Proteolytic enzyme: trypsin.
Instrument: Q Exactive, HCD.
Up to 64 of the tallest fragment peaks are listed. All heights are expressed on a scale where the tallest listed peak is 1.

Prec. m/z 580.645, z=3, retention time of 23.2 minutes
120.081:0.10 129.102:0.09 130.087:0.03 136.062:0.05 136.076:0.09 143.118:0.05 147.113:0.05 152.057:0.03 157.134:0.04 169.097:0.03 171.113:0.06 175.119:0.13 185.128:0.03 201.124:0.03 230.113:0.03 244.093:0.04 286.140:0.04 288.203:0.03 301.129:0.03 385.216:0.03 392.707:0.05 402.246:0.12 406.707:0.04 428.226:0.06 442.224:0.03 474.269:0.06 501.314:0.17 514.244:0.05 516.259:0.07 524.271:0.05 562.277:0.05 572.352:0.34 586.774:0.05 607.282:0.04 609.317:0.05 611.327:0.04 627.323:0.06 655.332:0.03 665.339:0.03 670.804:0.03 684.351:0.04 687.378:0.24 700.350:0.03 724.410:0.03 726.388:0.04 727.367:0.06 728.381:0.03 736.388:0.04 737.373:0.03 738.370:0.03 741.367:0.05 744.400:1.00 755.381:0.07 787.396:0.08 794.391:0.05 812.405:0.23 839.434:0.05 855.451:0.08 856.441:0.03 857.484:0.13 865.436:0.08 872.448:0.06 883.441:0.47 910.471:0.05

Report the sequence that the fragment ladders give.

With m/z 580.645 and charge 3+, the precursor has a neutral mass of 1738.913 Da.

Here is the y series, read from the C-terminus and starting from water plus a proton (19.018):
y1 175.119: +156.101 = R
y2 288.203: +113.084 = L/I
y3 402.246: +114.043 = N
y4 501.314: +99.068 = V
y5 572.352: +71.038 = A
y6 687.378: +115.026 = D
y7 744.400: +57.022 = G
y8 857.484: +113.084 = L/I
Difference between MH+ and the last y ion: 882.44 = a gap, left open

b series, read from the N-terminus, starting from a proton (1.007):
b ion 514.244: +513.237 = a gap, left open
b ion 627.323: +113.079 = L/I
b ion 684.351: +57.028 = G
b ion 755.381: +71.030 = A
b ion 812.405: +57.024 = G
b ion 883.441: +71.036 = A

Result: <gap 513.237>LGAGALGDAVNLR, incomplete where a mass is shown. Mass does not tell L from I, so L stands for either.

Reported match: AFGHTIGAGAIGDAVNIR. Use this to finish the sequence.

513.237 = AFGHT (calculated 513.234)
The peptide's calculated mass is 1738.911 Da.

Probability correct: 99%
What each peak is: {"175.119": "y1 +R", "288.203": "y2 +I", "402.246": "y3 +N", "501.314": "y4 +V", "572.352": "y5 +A", "687.378": "y6 +D", "744.400": "y7 +G", "857.484": "y8 +I", "514.244": "b5", "627.323": "b6 +I", "684.351": "b7 +G", "755.381": "b8 +A", "812.405": "b9 +G", "406.707": "b9++", "883.441": "b10 +A", "442.224": "b10++", "385.216": "y3-NH3", "726.388": "y7-H2O", "727.367": "y7-NH3", "609.317": "b6-H2O", "737.373": "b8-H2O", "794.391": "b9-H2O", "865.436": "b10-H2O", "855.451": "a10", "143.118": "int(IG-CO)", "157.134": "int(AI-CO)", "171.113": "int(IG)", "185.128": "int(AI)", "244.093": "int(GDA)", "286.140": "int(IGD)", "120.081": "F immonium"}